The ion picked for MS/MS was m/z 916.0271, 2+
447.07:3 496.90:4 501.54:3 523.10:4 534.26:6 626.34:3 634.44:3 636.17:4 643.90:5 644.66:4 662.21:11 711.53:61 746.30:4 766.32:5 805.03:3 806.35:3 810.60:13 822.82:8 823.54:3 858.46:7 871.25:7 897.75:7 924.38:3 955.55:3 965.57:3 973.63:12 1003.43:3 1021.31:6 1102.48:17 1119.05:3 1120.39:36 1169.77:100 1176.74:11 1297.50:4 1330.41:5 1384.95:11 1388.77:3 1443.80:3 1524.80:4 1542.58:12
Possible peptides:
* SVLFSQPVYVPILVNR [99%]
Chemical formula: C87H139N21O22 | Precursor error: -0.4 ppm | Explained intensity: 79% | Backbone bonds with an ion: 10 of 15
Fragment ions: 447.07 b4+; 534.26 b5+; 634.44 a6+; 662.21 b6+; 711.53 y6+; 766.32 y13++; 810.60 y7+; 822.82 y14++; 858.46 b8+; 955.55 y8-H2O+; 973.63 y8+; 1003.43 b9-H2O+; 1021.31 b9+; 1102.48 b10-H2O+; 1120.39 b10+; 1169.77 y10+; 1384.95 y12+; 1443.80 b13+; 1524.80 b14-H2O+; 1542.58 b14+

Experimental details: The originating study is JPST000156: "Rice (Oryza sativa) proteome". The sample was obtained from Oryza sativa. Conditions of this sample: material: undifferentiated cultured cells; extract: tryptic digest. Enzyme: trypsin. Which instrument? LTQ Orbitrap. Fragment m/z values are accurate only to about 0.5.